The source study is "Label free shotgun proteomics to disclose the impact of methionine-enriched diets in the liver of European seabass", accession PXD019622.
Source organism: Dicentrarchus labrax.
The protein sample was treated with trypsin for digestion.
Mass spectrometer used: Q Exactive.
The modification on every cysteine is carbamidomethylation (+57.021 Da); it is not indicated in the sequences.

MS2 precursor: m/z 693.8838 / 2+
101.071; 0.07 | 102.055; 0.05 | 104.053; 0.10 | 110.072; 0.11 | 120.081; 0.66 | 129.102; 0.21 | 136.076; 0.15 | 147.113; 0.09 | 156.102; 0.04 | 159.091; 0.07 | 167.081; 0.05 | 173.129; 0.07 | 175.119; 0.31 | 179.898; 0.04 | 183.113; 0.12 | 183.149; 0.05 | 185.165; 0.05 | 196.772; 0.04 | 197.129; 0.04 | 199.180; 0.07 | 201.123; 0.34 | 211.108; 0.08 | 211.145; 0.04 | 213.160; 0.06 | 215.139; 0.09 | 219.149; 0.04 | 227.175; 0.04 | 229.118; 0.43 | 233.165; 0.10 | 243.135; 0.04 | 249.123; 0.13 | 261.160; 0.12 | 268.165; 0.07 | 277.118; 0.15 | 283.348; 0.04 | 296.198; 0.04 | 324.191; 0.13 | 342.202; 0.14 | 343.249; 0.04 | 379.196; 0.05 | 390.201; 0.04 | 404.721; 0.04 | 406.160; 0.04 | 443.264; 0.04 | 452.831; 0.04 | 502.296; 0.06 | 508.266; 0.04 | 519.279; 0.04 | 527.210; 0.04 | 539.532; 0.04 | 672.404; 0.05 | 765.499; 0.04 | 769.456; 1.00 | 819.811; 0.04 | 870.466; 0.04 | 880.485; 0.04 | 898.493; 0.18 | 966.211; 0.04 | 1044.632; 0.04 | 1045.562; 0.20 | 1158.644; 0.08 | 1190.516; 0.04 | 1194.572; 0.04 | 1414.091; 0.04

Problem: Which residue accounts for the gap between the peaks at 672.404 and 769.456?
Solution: Gap of 97.052 observed, consistent with residue mass 97.053 for proline (P).

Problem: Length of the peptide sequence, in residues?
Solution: Residue count: 12.

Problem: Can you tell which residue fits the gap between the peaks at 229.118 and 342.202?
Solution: The peaks are 113.084 apart, matching leucine or isoleucine (L/I) with residue mass 113.084.

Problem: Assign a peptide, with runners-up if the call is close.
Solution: EVLFEPGLVLDR
Reliability: very high
Alternative assignments: n/a

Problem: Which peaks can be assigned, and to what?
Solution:
- 769.456: y7
- 120.081: imm F
- 229.118: b2
- 201.123: a2
- 175.119: y1
- 1045.562: y9
- 898.493: y8
- 277.118: FE internal
- 342.202: b3
- 249.123: FE-CO internal
- 324.191: b3-H2O
- 261.160: LF internal
- 233.165: LF-CO internal
- 1158.644: y10
- 211.108: b2-H2O
- 268.165: PGL internal
- 502.296: y4
- 213.160: VL internal
- 672.404: y6
- 185.165: VL-CO internal
- 102.055: a1
- 390.201: LFE internal
- 880.485: y8-H2O